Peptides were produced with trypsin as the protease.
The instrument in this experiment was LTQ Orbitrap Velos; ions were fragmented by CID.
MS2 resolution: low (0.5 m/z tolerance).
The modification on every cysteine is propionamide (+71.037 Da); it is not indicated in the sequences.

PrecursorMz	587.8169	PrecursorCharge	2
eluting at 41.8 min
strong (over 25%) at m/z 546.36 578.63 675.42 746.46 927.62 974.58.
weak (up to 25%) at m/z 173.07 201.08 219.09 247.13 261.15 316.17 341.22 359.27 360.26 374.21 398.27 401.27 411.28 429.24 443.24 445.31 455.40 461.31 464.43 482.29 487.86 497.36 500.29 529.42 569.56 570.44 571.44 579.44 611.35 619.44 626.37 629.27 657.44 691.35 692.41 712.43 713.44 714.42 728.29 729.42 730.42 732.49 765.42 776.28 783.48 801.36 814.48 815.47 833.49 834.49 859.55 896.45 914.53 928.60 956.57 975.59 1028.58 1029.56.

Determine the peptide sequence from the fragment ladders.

The precursor, m/z 587.8169 with charge state 2+, has neutral mass 1173.619 Da.

y ladder, starting at 19.018 for water plus a proton, read from the C-terminus:
y2 261.15: +242.13 = maybe E + L/I, or K/Q + N; order not shown
y3 374.21: +113.06 = L/I
y4 445.31: +71.10 = A
y5 546.36: +101.05 = T
y6 675.42: +129.06 = E
y7 746.46: +71.04 = A
y8 859.55: +113.09 = L/I
y9 974.58: +115.03 = D
Whole peptide (MH+) minus the last y ion: 200.05 = maybe A + E, or L/I + S, or T + V; order not shown

Stepping through the b ions from the N-terminus, beginning from a proton (1.007):
b2 201.08: +200.07 = maybe A + E, or L/I + S, or T + V; order not shown
b3 316.17: +115.09 = D
b4 429.24: +113.07 = L/I
b5 500.29: +71.05 = A
b6 629.27: +128.98 = E
b7 730.42: +101.15 = T
b8 801.36: +70.94 = A
b9 914.53: +113.17 = L/I
b10 1028.58: +114.05 = N
Beyond the last b ion, up to the whole peptide (MH+, less water): 128.04 = K/Q

These singly charged ions give only part of the sequence: <gap 200.07>DLAETALN(K/Q). Each L may be isoleucine.

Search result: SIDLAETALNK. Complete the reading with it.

200.07: SI, 200.116 by calculation
Whole peptide: calculated 1173.624 Da, measured 1173.619.

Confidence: 0.99
Explained peaks: [(173.07, "a2+"), (201.08, "b2+"), (261.15, "y2+"), (316.17, "b3+"), (374.21, "y3+"), (401.27, "a4+"), (411.28, "b4-H2O+"), (429.24, "b4+"), (445.31, "y4+"), (482.29, "b5-H2O+"), (487.86, "y9++"), (500.29, "b5+"), (529.42, "y5-NH3+"), (546.36, "y5+"), (578.63, "p-H2O++"), (611.35, "b6-H2O+"), (629.27, "b6+"), (657.44, "y6-H2O+"), (675.42, "y6+"), (712.43, "b7-H2O+"), (730.42, "b7+"), (746.46, "y7+"), (783.48, "b8-H2O+"), (801.36, "b8+"), (859.55, "y8+"), (896.45, "b9-H2O+"), (914.53, "b9+"), (956.57, "y9-H2O+"), (974.58, "y9+"), (975.59, "y9+ isotope"), (1028.58, "b10+"), (1029.56, "b10+ isotope")]